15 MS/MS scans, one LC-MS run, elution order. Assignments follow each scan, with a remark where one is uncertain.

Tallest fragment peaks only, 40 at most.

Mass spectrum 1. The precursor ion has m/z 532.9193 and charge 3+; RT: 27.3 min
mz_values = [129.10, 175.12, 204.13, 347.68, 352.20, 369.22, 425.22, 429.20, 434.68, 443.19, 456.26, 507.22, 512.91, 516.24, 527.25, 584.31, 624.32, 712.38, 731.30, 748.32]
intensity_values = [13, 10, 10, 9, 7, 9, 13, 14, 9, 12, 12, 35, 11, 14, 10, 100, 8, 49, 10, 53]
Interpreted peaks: 584.31 = y6, 748.32 = b7, 712.38 = y7, 507.22 = b9++, 425.22 = y8++, 443.19 = b8++, 456.26 = y4, 175.12 = y1, 527.25 = parent-NH3+++, 731.30 = b7-NH3, 369.22 = y3, 347.68 = y7-H2O++, 434.68 = b8-NH3++, 352.20 = y3-NH3
Top hit: (carb)-RSAESSSHQGASPPR (35%)
Observed mass: 1595.736 Da

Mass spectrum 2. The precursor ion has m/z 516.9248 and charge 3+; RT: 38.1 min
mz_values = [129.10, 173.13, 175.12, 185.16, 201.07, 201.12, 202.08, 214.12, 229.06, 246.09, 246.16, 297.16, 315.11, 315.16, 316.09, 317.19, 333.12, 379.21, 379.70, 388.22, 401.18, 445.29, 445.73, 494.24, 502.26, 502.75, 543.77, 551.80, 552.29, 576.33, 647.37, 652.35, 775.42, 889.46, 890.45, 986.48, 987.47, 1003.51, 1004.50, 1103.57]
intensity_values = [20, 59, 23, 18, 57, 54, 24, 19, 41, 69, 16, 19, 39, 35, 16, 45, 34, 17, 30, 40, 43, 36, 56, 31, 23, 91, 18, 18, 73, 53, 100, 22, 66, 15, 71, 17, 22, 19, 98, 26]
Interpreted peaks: 647.37 = y6, 1004.50 = y9, 502.75 = y9++, 552.29 = y10++, 890.45 = y8, 246.09 = b2, 775.42 = y7, 173.13 = internal SL-CO, 445.73 = y8++, 201.12 = internal SL, 576.33 = y5, 317.19 = y3, 229.06 = b2-NH3, 388.22 = y7++, 315.11 = b3-H2O, 445.29 = y4, 315.16 = internal NSL, 333.12 = b3, 494.24 = y9-NH3++, 379.70 = y7-NH3++, 1103.57 = y10, 202.08 = internal NS, 175.12 = y1, 987.47 = y9-NH3, 652.35 = y12++, 297.16 = internal NSL-H2O, 214.12 = internal VN, 543.77 = y10-NH3++, 246.16 = y2, 316.09 = b3-NH3
Top hit: MNSLVNN(deam)QAMKAAR (95%)
PTMs: deamidation on N7
Explained intensity: 84%
Observed mass: 1547.753 Da

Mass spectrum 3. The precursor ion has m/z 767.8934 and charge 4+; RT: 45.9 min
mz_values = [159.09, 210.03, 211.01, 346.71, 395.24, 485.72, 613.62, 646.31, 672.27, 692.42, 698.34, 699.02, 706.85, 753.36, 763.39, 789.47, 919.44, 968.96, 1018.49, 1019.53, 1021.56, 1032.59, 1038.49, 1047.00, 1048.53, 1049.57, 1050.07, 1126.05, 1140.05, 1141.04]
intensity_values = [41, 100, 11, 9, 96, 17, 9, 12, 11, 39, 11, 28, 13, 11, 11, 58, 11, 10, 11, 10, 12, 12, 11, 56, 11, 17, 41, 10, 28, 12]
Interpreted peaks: 395.24 = y7++, 789.47 = y7, 1047.00 = b21++, 159.09 = imm W, 1050.07 = y20++ 13C, 692.42 = y6, 1140.05 = b22++, 1049.57 = y20++, 485.72 = b9++, 1032.59 = y9, 646.31 = b19+++, 1038.49 = b21-NH3++, 763.39 = parent-NH3++++, 1018.49 = b20++, 919.44 = b18++, 698.34 = b21+++, 968.96 = b19++, 346.71 = y6++
Top hit: RSAESSSHQGASPPRSSQVVGWPPIGLHR via the M+1 peak (90%)
PTMs: none
Explained intensity: 67%
Observed mass: 3067.544 Da (M+1 peak)

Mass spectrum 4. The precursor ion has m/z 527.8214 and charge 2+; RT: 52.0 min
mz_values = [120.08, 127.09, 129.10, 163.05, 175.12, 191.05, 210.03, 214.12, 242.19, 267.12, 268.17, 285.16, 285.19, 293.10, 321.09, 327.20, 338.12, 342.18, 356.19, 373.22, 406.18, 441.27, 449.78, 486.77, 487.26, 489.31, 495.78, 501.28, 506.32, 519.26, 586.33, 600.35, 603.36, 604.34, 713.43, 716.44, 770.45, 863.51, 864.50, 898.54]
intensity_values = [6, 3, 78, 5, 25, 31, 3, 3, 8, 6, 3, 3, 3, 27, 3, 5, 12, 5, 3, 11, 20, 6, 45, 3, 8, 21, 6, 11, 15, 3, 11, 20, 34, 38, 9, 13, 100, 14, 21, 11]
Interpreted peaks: 770.45 = y7, 129.10 = a1, 449.78 = y8++, 175.12 = y1, 600.35 = y5, 863.51 = b8-NH3, 373.22 = y3, 501.28 = y4, 898.54 = y8, 713.43 = y6, 441.27 = y8-NH3++, 356.19 = y3-NH3, 268.17 = b2-NH3, 285.19 = b2
Top hit: (carb)-IKGLVQPTR (85%)
PTMs: carbamylation on the N-terminus
Explained intensity: 52%
Protein's organism: Schistosoma japonicum
Observed mass: 1053.628 Da

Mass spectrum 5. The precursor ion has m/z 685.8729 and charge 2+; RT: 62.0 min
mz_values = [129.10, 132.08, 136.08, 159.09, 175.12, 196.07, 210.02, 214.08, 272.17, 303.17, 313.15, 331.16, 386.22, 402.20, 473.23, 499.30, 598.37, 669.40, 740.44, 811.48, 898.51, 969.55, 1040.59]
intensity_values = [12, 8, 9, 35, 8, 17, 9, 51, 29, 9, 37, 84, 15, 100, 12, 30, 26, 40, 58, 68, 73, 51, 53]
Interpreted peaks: 402.20 = b4, 331.16 = b3, 898.51 = y9, 811.48 = y8, 740.44 = y7, 1040.59 = y11, 214.08 = b2-H2O, 969.55 = y10, 669.40 = y6, 313.15 = b3-H2O, 499.30 = y4, 272.17 = y2, 598.37 = y5, 386.22 = y3, 473.23 = b5, 303.17 = a3, 175.12 = y1
Top hit: (carb)-STVAASAAAVINPR (90%)
PTMs: carbamylation on the N-terminus
Explained intensity: 89%
Observed mass: 1369.731 Da

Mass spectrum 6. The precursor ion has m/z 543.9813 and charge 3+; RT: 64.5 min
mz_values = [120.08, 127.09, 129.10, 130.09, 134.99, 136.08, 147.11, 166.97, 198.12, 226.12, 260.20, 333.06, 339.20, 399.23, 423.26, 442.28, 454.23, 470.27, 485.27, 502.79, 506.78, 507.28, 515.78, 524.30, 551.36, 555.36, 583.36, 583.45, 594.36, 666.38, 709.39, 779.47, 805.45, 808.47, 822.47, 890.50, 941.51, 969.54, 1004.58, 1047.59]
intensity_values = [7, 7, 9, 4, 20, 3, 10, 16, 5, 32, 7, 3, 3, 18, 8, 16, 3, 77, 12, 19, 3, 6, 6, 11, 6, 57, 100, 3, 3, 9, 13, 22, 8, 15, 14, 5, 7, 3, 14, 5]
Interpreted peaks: 583.36 = b5, 470.27 = b4, 555.36 = a5, 226.12 = internal PQ, 399.23 = b3, 442.28 = a4, 808.47 = b7, 822.47 = y6, 709.39 = y5, 524.30 = y8++, 147.11 = y1, 129.10 = y1-H2O, 423.26 = y3, 805.45 = y6-NH3, 260.20 = y2, 127.09 = b2-NH3++, 515.78 = y8-NH3++, 1047.59 = y8, 198.12 = internal PQ-CO, 130.09 = y1-NH3, 454.23 = internal PQID, 594.36 = y4, 136.08 = imm Y, 339.20 = internal IPQ
Top hit: RIEAIPQIDK(carb)YLK (90%)
PTMs: carbamylation on K10
Explained intensity: 74%
Protein's organism: Schistosoma japonicum
Observed mass: 1628.922 Da

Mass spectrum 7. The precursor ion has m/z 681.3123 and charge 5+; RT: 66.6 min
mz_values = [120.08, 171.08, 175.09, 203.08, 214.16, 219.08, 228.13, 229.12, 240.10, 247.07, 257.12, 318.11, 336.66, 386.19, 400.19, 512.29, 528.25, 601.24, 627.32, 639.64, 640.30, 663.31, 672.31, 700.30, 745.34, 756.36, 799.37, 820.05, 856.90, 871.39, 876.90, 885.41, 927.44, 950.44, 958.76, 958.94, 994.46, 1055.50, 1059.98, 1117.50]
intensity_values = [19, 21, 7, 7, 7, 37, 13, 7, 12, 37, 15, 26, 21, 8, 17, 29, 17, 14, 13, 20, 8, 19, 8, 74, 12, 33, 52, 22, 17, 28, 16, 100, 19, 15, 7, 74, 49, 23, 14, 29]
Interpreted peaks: 885.41 = y15++, 700.30 = b7, 958.94 = y16++, 799.37 = b8, 994.46 = y17++, 219.08 = internal DM-CO, 247.07 = internal DM, 756.36 = y6, 1117.50 = y19++, 512.29 = y4, 871.39 = y7, 318.11 = internal DMA, 1055.50 = b10, 639.64 = y16+++, 663.31 = y17+++, 120.08 = imm F, 927.44 = b9, 528.25 = b10++, 400.19 = b8++, 856.90 = y14++, 876.90 = y15-NH3++, 257.12 = internal QQ, 950.44 = y16-NH3++, 601.24 = b6, 1059.98 = y18++, 228.13 = internal VQ, 627.32 = y5, 745.34 = y19+++, 672.31 = a7, 640.30 = y28^5, 229.12 = internal ID, 203.08 = internal MA, 175.09 = internal MA-CO
Top hit: GFHGDSVVQQIDMAFGNSNRQEIDEDLHSR via the M+1 peak (80%); or GFHGDSVVQQ(deam)IDMAFGNSNRQEIDEDLHSR (10%)
Observed mass: 3401.525 Da (M+1 peak)

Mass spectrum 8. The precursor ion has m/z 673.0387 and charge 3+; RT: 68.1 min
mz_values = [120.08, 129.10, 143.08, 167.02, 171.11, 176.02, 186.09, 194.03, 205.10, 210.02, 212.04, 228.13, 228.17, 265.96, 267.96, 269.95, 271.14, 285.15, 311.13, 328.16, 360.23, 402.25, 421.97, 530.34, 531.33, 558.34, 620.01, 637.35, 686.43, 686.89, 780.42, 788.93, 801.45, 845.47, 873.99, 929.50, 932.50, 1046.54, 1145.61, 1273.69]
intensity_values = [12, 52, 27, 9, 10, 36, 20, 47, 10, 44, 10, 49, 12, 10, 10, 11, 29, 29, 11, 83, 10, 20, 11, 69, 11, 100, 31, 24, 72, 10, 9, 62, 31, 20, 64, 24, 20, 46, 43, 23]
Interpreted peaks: 328.16 = b3, 686.43 = y7, 530.34 = y5, 873.99 = y17++, 788.93 = y15++, 129.10 = y1-H2O, 228.13 = internal GLG, 1046.54 = y10, 1145.61 = y11, 801.45 = y8, 271.14 = b2, 143.08 = b1, 637.35 = y12++, 929.50 = y18-NH3++, 1273.69 = y12, 845.47 = y16++, 932.50 = y9, 186.09 = internal QG, 120.08 = imm F, 228.17 = internal VK, 311.13 = b3-NH3, 205.10 = internal GF, 686.89 = y13++, 171.11 = internal GL, 360.23 = y3, 780.42 = y15-NH3++
Top hit: (carb)-VQGLGFVKVNMDGVGIGRK (90%)
PTMs: carbamylation on the N-terminus
Explained intensity: 69%
Observed mass: 2016.094 Da

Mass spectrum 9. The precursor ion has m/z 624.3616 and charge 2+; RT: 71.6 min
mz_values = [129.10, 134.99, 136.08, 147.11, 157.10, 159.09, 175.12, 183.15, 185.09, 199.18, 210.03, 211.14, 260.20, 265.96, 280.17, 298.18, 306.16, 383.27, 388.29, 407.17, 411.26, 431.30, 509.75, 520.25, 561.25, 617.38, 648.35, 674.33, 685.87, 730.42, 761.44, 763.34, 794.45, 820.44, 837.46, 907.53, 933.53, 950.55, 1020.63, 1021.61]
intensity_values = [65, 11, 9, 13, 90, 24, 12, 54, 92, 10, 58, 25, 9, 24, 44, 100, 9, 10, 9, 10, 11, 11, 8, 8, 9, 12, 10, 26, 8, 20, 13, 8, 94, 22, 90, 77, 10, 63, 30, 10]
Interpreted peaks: 298.18 = b3, 185.09 = b2, 157.10 = a2, 837.46 = y6, 129.10 = y1-H2O, 950.55 = y7, 183.15 = internal PI-CO, 280.17 = b3-H2O, 211.14 = internal PI, 159.09 = imm W, 820.44 = y6-NH3, 147.11 = y1, 617.38 = y4, 411.26 = b4, 431.30 = y3, 383.27 = a4, 407.17 = internal GYW, 933.53 = y7-NH3, 260.20 = y2, 136.08 = imm Y, 520.25 = internal LGYW
Top hit: SPILGYWK(carb)IK (90%)
PTMs: carbamylation on K8
Explained intensity: 63%
Protein's organism: Schistosoma japonicum
Observed mass: 1246.709 Da

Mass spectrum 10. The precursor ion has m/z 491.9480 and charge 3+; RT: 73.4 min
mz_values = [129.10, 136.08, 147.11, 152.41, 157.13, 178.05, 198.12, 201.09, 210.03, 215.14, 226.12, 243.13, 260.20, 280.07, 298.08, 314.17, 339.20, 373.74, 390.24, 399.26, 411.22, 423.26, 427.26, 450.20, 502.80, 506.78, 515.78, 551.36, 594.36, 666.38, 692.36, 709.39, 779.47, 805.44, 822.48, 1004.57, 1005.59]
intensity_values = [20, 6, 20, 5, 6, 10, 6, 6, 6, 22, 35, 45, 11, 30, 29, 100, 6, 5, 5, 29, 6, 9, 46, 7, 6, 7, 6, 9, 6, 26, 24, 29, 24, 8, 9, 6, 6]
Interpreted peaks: none made
Top hit: no confident match
Observed mass: 1472.822 Da

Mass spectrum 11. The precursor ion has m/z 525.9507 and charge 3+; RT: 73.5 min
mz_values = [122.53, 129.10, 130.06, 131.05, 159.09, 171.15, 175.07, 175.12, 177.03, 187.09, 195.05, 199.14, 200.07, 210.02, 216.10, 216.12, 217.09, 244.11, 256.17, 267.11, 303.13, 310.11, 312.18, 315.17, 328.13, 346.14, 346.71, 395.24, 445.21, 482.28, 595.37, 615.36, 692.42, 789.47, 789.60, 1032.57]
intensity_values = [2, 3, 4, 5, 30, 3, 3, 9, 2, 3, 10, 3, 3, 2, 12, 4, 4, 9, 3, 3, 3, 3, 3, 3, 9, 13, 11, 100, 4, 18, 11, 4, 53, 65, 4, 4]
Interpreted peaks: 395.24 = y7++, 789.47 = y7, 692.42 = y6, 159.09 = imm W, 482.28 = y4, 346.14 = b3, 216.10 = internal SQ, 595.37 = y5, 346.71 = y6++, 244.11 = internal GW, 328.13 = b3-H2O, 175.12 = y1, 131.05 = b1, 445.21 = b4, 1032.57 = y9, 216.12 = internal GW-CO, 615.36 = internal PPIGLH, 200.07 = b2-H2O, 256.17 = internal VVG, 171.15 = internal VV-CO, 315.17 = internal SQV, 199.14 = internal VV, 312.18 = y2
Top hit: (carb)-SSQVVGWPPIGLHR (90%)
PTMs: carbamylation on the N-terminus
Explained intensity: 89%
Observed mass: 1574.830 Da

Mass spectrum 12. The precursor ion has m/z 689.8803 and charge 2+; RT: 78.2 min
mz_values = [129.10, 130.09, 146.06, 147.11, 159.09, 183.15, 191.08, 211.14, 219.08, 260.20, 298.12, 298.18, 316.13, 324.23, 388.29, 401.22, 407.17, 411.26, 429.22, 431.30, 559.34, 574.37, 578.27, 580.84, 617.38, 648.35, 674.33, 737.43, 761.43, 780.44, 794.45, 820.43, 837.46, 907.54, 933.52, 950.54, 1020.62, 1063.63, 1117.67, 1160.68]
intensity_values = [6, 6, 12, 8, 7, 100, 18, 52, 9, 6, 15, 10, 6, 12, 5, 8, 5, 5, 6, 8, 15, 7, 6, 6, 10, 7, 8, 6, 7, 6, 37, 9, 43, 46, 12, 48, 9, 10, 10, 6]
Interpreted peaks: 950.54 = y7, 837.46 = y6, 191.08 = a2, 298.12 = b3-H2O, 933.52 = y7-NH3, 324.23 = internal PIL, 617.38 = y4, 298.18 = internal SPI, 1063.63 = y8, 219.08 = b2, 820.43 = y6-NH3, 401.22 = a4, 431.30 = y3, 147.11 = y1, 159.09 = imm W, 129.10 = y1-H2O, 429.22 = b4, 580.84 = y9++, 260.20 = y2, 1160.68 = y9, 780.44 = y5, 316.13 = b3, 578.27 = internal GYWK(carb), 130.09 = y1-NH3, 407.17 = internal GYW, 411.26 = internal SPIL
Top hit: MSPILGYWK(carb)IK (85%)
PTMs: carbamylation on K9
Explained intensity: 47%
Protein's organism: Schistosoma japonicum
Observed mass: 1377.746 Da

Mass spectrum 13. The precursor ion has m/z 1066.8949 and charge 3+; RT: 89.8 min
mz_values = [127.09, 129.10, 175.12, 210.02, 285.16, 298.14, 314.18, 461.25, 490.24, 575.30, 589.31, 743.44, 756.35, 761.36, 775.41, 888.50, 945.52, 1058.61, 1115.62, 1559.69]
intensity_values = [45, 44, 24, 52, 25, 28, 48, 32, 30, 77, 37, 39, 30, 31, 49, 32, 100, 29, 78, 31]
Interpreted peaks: 945.52 = y10, 1115.62 = y12, 575.30 = y6, 775.41 = y8, 129.10 = a2, 461.25 = y4, 888.50 = y9, 1058.61 = y11, 298.14 = internal PAE, 285.16 = internal LGGG
Top hit: GVSELEVGKSNLPAESELELGLGLSLGGGAWK via the M+2 peak (55%)
Observed mass: 3197.663 Da (M+2 peak)

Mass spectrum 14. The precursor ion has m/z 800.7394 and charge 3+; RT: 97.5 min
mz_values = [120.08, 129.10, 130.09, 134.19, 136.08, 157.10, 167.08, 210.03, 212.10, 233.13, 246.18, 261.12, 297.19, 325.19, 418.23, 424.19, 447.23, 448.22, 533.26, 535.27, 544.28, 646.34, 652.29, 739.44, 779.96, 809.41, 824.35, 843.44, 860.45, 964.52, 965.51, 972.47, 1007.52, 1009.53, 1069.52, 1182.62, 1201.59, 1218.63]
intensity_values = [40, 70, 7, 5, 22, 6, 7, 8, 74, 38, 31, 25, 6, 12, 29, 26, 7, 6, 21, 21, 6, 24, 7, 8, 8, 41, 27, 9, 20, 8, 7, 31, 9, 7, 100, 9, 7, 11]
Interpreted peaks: 1069.52 = y9, 212.10 = internal PN, 129.10 = y1-H2O, 809.41 = y7, 120.08 = imm F, 233.13 = internal PY-CO, 972.47 = y8, 246.18 = y2, 418.23 = y4, 424.19 = internal PYY, 261.12 = internal PY, 646.34 = y6, 136.08 = imm Y, 533.26 = y5, 535.27 = y9++, 860.45 = b7, 325.19 = internal PNL, 1218.63 = b10, 1007.52 = b8, 1182.62 = y10, 843.44 = b7-NH3, 447.23 = internal FELG, 130.09 = y1-NH3, 1201.59 = b10-NH3, 448.22 = b3, 544.28 = b4-NH3
Top hit: (carb)-KFELGLEFPNLPYYIDGDVK (55%); or K(carb)FELGLEFPNLPYYIDGDVK (20%)
Observed mass: 2399.196 Da

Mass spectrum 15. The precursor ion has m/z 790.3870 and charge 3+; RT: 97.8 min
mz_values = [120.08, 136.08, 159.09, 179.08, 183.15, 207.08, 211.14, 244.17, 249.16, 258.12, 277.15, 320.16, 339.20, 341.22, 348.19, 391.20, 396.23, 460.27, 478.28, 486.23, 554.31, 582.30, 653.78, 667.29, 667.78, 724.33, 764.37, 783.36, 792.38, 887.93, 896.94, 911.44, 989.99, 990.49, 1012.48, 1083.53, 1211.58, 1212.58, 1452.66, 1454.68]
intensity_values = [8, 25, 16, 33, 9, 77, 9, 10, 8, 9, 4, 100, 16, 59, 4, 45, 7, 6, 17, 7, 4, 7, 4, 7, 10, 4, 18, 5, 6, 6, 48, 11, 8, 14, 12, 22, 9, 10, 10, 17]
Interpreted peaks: 320.16 = b2, 207.08 = b1, 341.22 = y3, 896.94 = y17++, 391.20 = b3, 179.08 = a1, 136.08 = imm Y, 1083.53 = y11, 764.37 = y8, 478.28 = y4, 1454.68 = y14, 159.09 = imm W, 339.20 = internal PLQ, 990.49 = y18++ 13C, 1012.48 = y10, 911.44 = y9, 1212.58 = y12 13C, 244.17 = y2, 211.14 = internal PL, 183.15 = internal PL-CO, 258.12 = internal AW, 1211.58 = y12, 120.08 = imm F, 989.99 = y18++, 396.23 = internal PLQG, 582.30 = internal PLQGW, 460.27 = y4-H2O, 887.93 = y17-H2O++, 783.36 = y15-NH3++
Top hit: (carb)-YIAWPLQGWQATFGGGDHPPK (90%)
PTMs: carbamylation on the N-terminus
Explained intensity: 90%
Protein's organism: Schistosoma japonicum
Observed mass: 2368.139 Da

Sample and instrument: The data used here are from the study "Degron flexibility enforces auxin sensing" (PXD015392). Taxonomy: Arabidopsis thaliana. The proteins underwent trypsin digestion. The spectra were recorded on Q Exactive Plus.